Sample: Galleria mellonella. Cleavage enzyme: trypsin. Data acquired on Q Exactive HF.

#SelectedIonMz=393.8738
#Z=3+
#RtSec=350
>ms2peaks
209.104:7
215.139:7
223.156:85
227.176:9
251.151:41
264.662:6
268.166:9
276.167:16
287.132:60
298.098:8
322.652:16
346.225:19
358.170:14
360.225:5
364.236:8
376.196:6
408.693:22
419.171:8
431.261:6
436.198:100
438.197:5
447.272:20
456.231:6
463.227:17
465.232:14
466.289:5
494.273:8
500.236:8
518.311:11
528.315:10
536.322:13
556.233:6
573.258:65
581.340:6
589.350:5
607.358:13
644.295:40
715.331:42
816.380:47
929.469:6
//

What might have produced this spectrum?
HILTAAHC[Carbamidomethyl]TR
Reliability: 99%

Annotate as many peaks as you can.
y3 436.198
a2 223.156
y4 573.258
y4 2+ 287.132
y7 816.380
y6 715.331
b2 251.151
y5 644.295
y7 2+ 408.693
b4-H2O 447.272
b3-H2O 346.225
y5 2+ 322.652
y2 276.167
y6 2+ 358.170
y8 2+ 465.232
b5 536.322
b6 607.358
b5-H2O 518.311
internal-IL 227.176
y3-NH3 419.171
b3 364.236
internal-HC[Carbamidomethyl] 298.098
internal-AH 209.104
internal-LT 215.139
y8 929.469
y4-NH3 556.233
y8-H2O 2+ 456.231
b6-H2O 589.350